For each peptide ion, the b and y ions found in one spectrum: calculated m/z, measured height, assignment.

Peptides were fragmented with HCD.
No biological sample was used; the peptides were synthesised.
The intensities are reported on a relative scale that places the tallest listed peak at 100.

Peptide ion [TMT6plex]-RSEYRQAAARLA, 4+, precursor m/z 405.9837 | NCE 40
193.6393 / 25% [b1(2+)], 203.1390 / 12% [y2], 237.1553 / 4% [b2(2+)], 301.6766 / 67% [b3(2+)]
307.8416 / 21% [b5(3+)], 350.5278 / 12% [b6(3+)], 359.2401 / 38% [y3], 374.2069 / 21% [b7(3+)]
383.2083 / 21% [b4(2+)], 397.8859 / 25% [b8(3+)], 421.5649 / 8% [b9(3+)], 430.2773 / 100% [y4]
461.2588 / 58% [b5(2+)], 501.3144 / 96% [y5], 510.2909 / 33% [y9(2+)], 511.2933 / 12% [b11(3+)]
560.8067 / 8% [b7(2+)], 572.3515 / 38% [y6], 574.8122 / 8% [y10(2+)], 596.3253 / 8% [b8(2+)]
602.3459 / 4% [b3], 618.3282 / 25% [y11(2+)], 631.8438 / 21% [b9(2+)], 700.4100 / 17% [y7]
765.4092 / 12% [b4]

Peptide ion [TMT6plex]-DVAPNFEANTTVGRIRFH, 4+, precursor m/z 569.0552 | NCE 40
156.0768 / 73% [y1], 303.1452 / 3% [y2], 345.1971 / 34% [b1], 393.2301 / 1% [y6(2+)]
442.7643 / 2% [y7(2+)], 444.2656 / 52% [b2], 493.2881 / 3% [y8(2+)], 515.3027 / 100% [b3]
543.8120 / 5% [y9(2+)], 572.3303 / 2% [y4], 600.8334 / 9% [y10(2+)], 612.3555 / 2% [b4]
636.3520 / 27% [y11(2+)], 700.8733 / 12% [y12(2+)], 726.3984 / 25% [b5], 774.4075 / 7% [y13(2+)]
785.4529 / 1% [y6], 831.4290 / 4% [y14(2+)], 873.4668 / 1% [b6]

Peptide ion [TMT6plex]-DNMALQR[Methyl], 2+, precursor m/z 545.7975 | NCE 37
189.1346 / 100% [y1], 317.1932 / 6% [y2], 345.1971 / 20% [b1], 430.2773 / 4% [y3]
459.2401 / 14% [b2], 501.3144 / 6% [y4], 590.2806 / 25% [b3], 632.3549 / 4% [y5]
661.3177 / 46% [b4], 746.3978 / 26% [y6], 774.4017 / 29% [b5], 902.4603 / 18% [b6]

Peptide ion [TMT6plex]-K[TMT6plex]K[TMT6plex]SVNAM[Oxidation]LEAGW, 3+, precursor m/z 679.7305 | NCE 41
205.0972 / 100% [y1], 262.1186 / 90% [y2], 294.2177 / 2% [b1(2+)], 333.1557 / 4% [y3]
472.8466 / 7% [b2(2+)], 516.3627 / 9% [b3(2+)], 565.8969 / 12% [b4(2+)], 587.4281 / 4% [b1]
622.9183 / 60% [b5(2+)], 658.4369 / 76% [b6(2+)], 731.9546 / 28% [b7(2+)], 788.4966 / 4% [b8(2+)]
853.0179 / 6% [b9(2+)], 1130.7865 / 1% [b4]